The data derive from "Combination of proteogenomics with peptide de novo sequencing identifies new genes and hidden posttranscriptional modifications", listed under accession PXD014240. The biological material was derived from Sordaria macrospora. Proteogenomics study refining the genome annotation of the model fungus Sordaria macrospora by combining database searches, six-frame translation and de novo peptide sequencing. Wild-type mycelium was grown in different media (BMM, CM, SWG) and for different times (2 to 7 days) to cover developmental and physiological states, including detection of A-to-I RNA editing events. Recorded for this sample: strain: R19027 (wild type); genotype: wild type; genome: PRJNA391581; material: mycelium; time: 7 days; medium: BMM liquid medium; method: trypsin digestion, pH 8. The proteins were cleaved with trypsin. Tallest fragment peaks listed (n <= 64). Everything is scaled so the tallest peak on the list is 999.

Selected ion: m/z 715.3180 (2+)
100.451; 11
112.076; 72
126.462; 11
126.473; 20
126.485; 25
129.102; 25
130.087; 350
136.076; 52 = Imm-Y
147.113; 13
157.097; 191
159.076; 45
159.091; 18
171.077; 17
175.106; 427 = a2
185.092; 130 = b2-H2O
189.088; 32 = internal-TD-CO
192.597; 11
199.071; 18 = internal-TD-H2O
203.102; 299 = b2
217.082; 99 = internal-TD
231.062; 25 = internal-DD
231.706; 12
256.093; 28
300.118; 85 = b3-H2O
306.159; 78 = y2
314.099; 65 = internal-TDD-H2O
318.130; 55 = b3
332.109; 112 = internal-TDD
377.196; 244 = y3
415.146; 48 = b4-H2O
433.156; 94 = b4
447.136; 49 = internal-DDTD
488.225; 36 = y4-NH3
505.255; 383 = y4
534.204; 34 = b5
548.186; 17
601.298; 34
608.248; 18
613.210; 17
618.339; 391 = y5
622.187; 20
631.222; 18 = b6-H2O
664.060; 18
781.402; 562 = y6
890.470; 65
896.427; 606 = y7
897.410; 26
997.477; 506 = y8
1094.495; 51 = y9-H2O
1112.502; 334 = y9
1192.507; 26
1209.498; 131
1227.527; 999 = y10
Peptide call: TTDDTDYIQAMR, 99%
Mods: none
Chemical formula: C58H92N16O24S
Mass error: +1.6 ppm
Cleavages seen: 9 of 11
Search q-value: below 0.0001
Observed mass: 1428.621 Da
Residues whose order the peaks leave open: M11-R12